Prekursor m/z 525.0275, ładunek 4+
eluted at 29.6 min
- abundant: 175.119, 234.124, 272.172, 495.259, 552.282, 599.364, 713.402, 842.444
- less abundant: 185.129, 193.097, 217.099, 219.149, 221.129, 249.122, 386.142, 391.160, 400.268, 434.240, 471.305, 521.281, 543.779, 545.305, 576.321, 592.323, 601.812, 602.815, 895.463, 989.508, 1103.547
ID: AKGKDFTFVNFENQAKPR (99%)
Mods: none
Precursor error: +0.3 ppm
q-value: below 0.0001
Residues whose order the peaks leave open: A1-F8
Peak identities:
175.119 y1
272.172 y2
400.268 y3
471.305 y4
599.364 y5
713.402 y6
842.444 y7
989.508 y8
495.259 y8(2+)
1103.547 y9
552.282 y9(2+)
601.812 y10(2+)
895.463 b8
543.779 y9-NH3(2+)
221.129 FT-CO internal
249.122 FT internal
391.160 NFE internal

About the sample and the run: Sample source (organism): Caulobacter vibrioides. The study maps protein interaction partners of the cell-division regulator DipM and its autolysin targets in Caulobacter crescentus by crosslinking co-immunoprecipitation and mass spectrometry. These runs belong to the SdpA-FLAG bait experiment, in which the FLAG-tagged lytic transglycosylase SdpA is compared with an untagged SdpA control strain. Sample conditions: strain: NA1000 derivative; material: cells; extract: anti-FLAG co-immunoprecipitation after formaldehyde crosslinking. Enzyme used for proteolysis: trypsin. How were the spectra acquired? On Q Exactive Plus, using HCD.